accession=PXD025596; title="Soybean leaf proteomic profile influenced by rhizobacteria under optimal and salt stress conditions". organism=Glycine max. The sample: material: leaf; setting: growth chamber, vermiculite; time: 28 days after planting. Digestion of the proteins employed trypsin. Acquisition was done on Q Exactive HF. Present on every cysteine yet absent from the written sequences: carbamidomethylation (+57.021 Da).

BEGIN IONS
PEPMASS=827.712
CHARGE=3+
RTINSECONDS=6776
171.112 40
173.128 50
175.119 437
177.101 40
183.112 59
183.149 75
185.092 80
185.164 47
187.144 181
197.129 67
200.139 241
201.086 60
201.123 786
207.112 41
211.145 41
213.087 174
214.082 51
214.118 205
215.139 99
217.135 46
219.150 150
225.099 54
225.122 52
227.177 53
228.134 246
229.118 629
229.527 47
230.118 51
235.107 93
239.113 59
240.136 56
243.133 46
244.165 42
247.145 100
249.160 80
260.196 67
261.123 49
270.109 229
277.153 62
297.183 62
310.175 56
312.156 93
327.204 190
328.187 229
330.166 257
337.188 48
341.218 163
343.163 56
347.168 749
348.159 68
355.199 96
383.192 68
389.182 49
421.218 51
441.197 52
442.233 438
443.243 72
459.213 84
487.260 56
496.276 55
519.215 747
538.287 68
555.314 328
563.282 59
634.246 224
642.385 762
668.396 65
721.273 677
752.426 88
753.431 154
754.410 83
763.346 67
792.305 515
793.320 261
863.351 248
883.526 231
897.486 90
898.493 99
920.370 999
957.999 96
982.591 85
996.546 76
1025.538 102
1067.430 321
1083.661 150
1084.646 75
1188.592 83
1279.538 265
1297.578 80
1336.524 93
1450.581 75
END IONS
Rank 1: DLVNILYAENGPDFGAASDGDGDR
ID confidence: 0.99
Calculated mass: 2480.1092 Da
Explained intensity: 63%
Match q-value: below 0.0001
Neutral mass: 2480.114 Da
Order not fixed by the main ion series: D1-L2, Y7-E9, G11-D13, G20-D21, G22-D23
Identified fragments: 175.119 = y(1); 347.168 = y(3); 519.215 = y(5); 634.246 = y(6); 721.273 = y(7); 792.305 = y(8); 863.351 = y(9); 920.370 = y(10); 1067.430 = y(11); 1336.524 = y(14); 1450.581 = y(15); 229.118 = b(2); 328.187 = b(3); 442.233 = b(4); 555.314 = b(5); 668.396 = b(6); 310.175 = b(3)-H2O; 538.287 = b(5)-NH3; 201.123 = a(2); 185.092 = int. PD-CO; 200.139 = int. NI-CO; 201.086 = int. AE; 207.112 = int. YA-CO; 213.087 = int. PD; 214.118 = int. VN; 227.177 = int. IL; 228.134 = int. NI; 235.107 = int. YA; 249.160 = int. LY-CO; 270.109 = int. GPD; 277.153 = int. LY; 327.204 = int. LVN; 341.218 = int. NIL